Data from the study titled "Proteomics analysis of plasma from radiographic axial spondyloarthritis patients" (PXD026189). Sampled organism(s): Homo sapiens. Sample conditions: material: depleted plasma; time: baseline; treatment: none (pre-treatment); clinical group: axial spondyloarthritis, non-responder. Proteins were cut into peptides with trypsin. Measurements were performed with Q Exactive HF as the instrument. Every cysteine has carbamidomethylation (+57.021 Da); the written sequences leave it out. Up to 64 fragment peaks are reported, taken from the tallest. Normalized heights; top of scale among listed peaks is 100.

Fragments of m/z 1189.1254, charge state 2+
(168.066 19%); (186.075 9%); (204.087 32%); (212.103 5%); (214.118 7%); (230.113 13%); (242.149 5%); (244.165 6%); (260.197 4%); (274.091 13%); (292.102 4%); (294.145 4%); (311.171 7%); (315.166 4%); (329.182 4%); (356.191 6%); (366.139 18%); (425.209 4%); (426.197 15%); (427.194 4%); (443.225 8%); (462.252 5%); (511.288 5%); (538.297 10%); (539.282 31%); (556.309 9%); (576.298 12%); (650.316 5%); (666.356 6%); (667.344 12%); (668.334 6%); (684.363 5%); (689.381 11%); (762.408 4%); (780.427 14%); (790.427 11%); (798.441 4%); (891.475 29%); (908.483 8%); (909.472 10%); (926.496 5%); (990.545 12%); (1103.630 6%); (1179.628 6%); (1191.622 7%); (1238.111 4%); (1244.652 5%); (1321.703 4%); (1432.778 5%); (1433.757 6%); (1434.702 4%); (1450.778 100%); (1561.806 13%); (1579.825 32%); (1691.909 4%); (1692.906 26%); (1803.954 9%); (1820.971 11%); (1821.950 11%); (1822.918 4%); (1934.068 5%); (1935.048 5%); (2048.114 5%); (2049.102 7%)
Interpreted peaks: 212.103 b2-H2O | 214.118 VN internal | 230.113 b2 | 242.149 LQ internal | 260.197 y2 | 311.171 b3-H2O | 315.166 TVN internal | 329.182 b3 | 356.191 NLQ internal | 425.209 b4-H2O | 426.197 b4-NH3 | 443.225 b4 | 462.252 y4 | 538.297 b5-H2O | 539.282 b5-NH3 | 556.309 b5 | 576.298 y5 | 666.356 b6-H2O | 667.344 b6-NH3 | 684.363 b6 | 689.381 y6 | 780.427 b7-NH3 | 790.427 y7 | 891.475 y8 | 908.483 b8-H2O | 909.472 b8-NH3 | 926.496 b8 | 990.545 y9 | 1103.630 y10 | 1179.628 parent-H2O^2+ | 1432.778 y13-H2O | 1433.757 y13-NH3 | 1450.778 y13 | 1561.806 y14-H2O | 1579.825 y14 | 1692.906 y15 | 1803.954 y16-NH3 | 1820.971 y16
Top candidate: QTVNLQLQ(deam)PYSLVTTLNSDLK at M+1 (90%)
Mods: deamidation on Q8
Molecular formula: C105H174N26O36
Theoretical neutral mass: 2375.2584 Da
Share of listed intensity explained: 71%
Bonds covered: 15 of 20
Observed mass: 2376.236 Da (M+1 peak)
Stretches of unproven order: Q1-T2, P9-S11, S18-D19, L20-K21